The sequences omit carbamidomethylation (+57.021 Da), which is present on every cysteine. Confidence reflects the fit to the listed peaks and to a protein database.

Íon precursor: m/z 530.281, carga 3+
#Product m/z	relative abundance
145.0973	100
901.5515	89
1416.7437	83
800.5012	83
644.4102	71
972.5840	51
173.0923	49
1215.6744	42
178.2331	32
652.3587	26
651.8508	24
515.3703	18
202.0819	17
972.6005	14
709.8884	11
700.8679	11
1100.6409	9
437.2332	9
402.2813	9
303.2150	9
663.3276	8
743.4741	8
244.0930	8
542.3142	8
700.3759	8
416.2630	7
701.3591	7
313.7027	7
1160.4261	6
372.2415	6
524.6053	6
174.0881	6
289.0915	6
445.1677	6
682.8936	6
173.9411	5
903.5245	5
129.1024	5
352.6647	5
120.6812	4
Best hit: TANSDQATGVEIVRK
Posterior probability: 0.99
PTMs: none; Chemical formula: C65H113N21O25; Calculated mass: 1587.8216 Da; Cleavages seen: 12 of 14; Neutral mass: 1587.821 Da
Explained peaks: 129.1024 is y1-H2O | 145.0973 is a2 | 173.0923 is b2 | 174.0881 is int(NS-CO) | 202.0819 is int(NS) | 244.0930 is int(DQ) | 303.2150 is y2 | 313.7027 is y5-H2O^2+ | 372.2415 is y6^2+ | 402.2813 is y3 | 445.1677 is int(NSDQ) | 515.3703 is y4 | 524.6053 is precursor-NH3^3+ | 542.3142 is y10-NH3^2+ | 644.4102 is y5 | 651.8508 is y12^2+ | 652.3587 is y12^2+ iso1 | 700.3759 is y13-NH3^2+ | 743.4741 is y6 | 800.5012 is y7 | 901.5515 is y8 | 972.5840 is y9 | 1100.6409 is y10 | 1215.6744 is y11 | 1416.7437 is y13

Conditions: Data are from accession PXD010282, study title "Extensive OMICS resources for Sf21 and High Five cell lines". The study's record names Spodoptera frugiperda and Trichoplusia ni. Conditions of this sample: strain: High Five; material: cells; extract: tryptic peptides, high pH reversed-phase prefractionated; method: MaxQuant Andromeda peak list, HCD FTMS. The proteins were cleaved with trypsin. Note that fragments of known charge are reported as if singly charged.